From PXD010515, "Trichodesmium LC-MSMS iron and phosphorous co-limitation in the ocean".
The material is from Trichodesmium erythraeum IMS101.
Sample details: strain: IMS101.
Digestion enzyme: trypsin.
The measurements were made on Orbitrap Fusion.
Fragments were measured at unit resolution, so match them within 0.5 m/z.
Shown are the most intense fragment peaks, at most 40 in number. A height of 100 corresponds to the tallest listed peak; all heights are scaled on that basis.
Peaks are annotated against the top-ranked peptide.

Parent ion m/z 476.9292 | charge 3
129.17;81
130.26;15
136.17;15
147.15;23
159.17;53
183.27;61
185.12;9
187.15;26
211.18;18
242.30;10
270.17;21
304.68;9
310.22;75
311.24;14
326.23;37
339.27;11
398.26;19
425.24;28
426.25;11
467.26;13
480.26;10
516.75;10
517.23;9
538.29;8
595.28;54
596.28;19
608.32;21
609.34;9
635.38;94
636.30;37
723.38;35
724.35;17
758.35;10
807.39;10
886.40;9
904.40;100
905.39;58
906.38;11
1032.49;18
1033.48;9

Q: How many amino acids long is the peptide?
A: 13 amino acid residues.

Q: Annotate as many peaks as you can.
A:
- 147.15: y1 +K
- 310.22: y2 +Y
- 425.24: y3 +D
- 538.29: y4 +I
- 635.38: y5 +P
- 807.39: y7 +GD
- 904.40: y8 +P
- 1032.49: y9 +K
- 516.75: y9 2+
- 187.15: b2 +VS
- 129.17: y1-H2O
- 159.17: a2
- 136.17: Imm-Y
- 426.25: y3 isotope
- 636.30: y5 isotope
- 905.39: y8 isotope
- 1033.48: y9 isotope

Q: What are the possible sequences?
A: VSPIKPGDPIDYK [99%]